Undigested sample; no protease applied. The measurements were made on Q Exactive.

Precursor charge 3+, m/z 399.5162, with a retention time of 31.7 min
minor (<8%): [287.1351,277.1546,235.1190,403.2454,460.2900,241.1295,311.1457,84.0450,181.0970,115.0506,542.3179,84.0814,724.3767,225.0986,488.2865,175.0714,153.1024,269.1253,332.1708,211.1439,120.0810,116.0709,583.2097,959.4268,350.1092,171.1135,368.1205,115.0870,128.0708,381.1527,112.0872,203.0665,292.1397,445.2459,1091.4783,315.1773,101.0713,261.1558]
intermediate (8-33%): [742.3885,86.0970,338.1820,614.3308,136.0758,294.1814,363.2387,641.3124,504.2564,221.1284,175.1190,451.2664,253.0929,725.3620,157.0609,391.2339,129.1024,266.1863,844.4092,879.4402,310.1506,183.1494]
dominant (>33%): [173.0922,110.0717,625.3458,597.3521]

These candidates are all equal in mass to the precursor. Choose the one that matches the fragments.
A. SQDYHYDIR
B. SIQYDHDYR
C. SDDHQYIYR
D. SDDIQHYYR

SDDHQYIYR, labeled C. Per candidate, the matched b and y ions number 1 for A, 2 for B, 8 for C and 4 for D.

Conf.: confident, 99%
Fragment assignments:
175.1190 → y(1)
338.1820 → y(2)
451.2664 → y(3)
614.3308 → y(4)
742.3885 → y(5)
879.4402 → y(6)
203.0665 → b(2)
583.2097 → b(5)
725.3620 → y(5)-NH3
175.0714 → a(2)
368.1205 → int DDH
381.1527 → int DHQ
84.0450 → imm. Q-NH3
86.0970 → imm. L/I
101.0713 → imm. Q
110.0717 → imm. H
112.0872 → imm. R-NH3
136.0758 → imm. Y